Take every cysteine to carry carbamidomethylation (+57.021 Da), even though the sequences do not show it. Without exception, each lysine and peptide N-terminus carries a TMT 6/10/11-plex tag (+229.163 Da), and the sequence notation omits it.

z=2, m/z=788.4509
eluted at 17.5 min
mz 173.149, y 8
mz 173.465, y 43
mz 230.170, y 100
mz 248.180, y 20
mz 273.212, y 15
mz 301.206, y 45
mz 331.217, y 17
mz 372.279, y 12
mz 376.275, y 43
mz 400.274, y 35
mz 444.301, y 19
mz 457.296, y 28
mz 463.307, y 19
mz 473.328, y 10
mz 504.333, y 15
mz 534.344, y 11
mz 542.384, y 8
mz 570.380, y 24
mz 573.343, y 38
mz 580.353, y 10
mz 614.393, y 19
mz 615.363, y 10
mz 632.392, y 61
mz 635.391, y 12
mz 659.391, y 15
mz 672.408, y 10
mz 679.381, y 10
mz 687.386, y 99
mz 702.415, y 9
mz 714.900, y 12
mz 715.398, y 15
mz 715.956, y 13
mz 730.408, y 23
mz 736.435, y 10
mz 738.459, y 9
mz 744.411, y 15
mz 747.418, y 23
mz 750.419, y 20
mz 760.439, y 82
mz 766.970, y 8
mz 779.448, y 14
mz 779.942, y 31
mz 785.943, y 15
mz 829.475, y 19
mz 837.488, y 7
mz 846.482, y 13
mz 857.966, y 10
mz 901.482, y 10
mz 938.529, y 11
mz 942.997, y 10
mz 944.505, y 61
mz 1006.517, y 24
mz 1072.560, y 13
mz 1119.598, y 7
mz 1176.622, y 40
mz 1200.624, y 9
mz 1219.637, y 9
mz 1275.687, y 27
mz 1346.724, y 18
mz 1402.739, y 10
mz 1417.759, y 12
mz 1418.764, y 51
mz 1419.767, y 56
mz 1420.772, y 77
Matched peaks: 376.275 = y(1) +K, 504.333 = y(2) +Q, 632.392 = y(3) +Q, 747.418 = y(4) +D, 846.482 = y(5) +V, 1006.517 = y(6) +C, 1119.598 = y(7) +L, 1176.622 = y(8) +G, 1275.687 = y(9) +V, 301.206 = b(1) +A, 400.274 = b(2) +V, 457.296 = b(3) +G, 570.380 = b(4) +L, 730.408 = b(5) +C, 829.475 = b(6) +V, 944.505 = b(7) +D, 1072.560 = b(8) +Q, 1200.624 = b(9) +Q, 615.363 = y(3)-17, 273.212 = a(1), 372.279 = a(2), 542.384 = a(4), 702.415 = a(5), 779.448 = prec-18^2, 230.170 = whole tag
Putative IDs:
  AVGLCVDQQK, probability 99%
Chemical formula: C62[13C]8H120N16[15N]2O20S
Calculated mass: 1574.8856 Da
Intensity explained: 44%
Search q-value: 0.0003
Organism: Chaetomium thermophilum
Neutral mass: 1574.887 Da

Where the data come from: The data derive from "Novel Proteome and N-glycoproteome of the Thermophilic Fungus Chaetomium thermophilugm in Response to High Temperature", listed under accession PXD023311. Derived from Thermochaetoides thermophila. The peptides result from digestion with trypsin. The instrument in this experiment was Q Exactive Plus; ions were fragmented by HCD.